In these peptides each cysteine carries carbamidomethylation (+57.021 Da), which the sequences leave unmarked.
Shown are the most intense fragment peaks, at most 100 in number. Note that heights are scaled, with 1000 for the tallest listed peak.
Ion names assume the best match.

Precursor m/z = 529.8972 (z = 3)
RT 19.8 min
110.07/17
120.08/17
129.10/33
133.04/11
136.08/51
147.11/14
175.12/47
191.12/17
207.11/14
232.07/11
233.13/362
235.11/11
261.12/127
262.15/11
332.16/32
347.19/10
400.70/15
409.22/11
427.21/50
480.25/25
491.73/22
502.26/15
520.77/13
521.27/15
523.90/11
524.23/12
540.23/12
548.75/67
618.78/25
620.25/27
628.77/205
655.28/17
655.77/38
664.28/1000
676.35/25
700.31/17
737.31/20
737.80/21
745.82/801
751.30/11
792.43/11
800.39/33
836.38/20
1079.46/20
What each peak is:
m/z 175.12: y1
m/z 262.15: y2
m/z 409.22: y3
m/z 480.25: y4
m/z 347.19: y6++
m/z 427.21: y7++
m/z 491.73: y8++
m/z 548.75: y9++
m/z 628.77: y10++
m/z 664.28: y11++
m/z 745.82: y12++
m/z 261.12: b2
m/z 332.16: b3
m/z 676.35: y6-NH3
m/z 836.38: y7-NH3
m/z 1079.46: y9-NH3
m/z 540.23: y9-NH3++
m/z 620.25: y10-NH3++
m/z 655.28: y11-H2O++
m/z 655.77: y11-NH3++
m/z 737.31: y12-NH3++
m/z 233.13: a2
m/z 207.11: internal YA-CO
m/z 232.07: internal AC
m/z 235.11: internal YA
m/z 120.08: F immonium
m/z 133.04: C(cam) immonium
m/z 136.08: Y immonium
m/z 737.80: y12-NH3++ 13C
Top hit: PYACNECGRAFSR
Estimated confidence: 0.99
Other contenders: n/a
Modifications: only the fixed ones; Elemental formula: C65H98N22O21S2; Calculated mass: 1586.6718 Da; Precursor error: -1.3 ppm; Share of listed intensity explained: 92%; Measured neutral mass: 1586.670 Da; Residues the ladder does not order: G8-R9

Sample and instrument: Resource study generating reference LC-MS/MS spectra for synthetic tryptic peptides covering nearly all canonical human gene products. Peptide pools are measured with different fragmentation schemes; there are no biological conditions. Recorded for this sample: run type: standard. Frag. method: HCD. Origin: chemical peptide synthesis.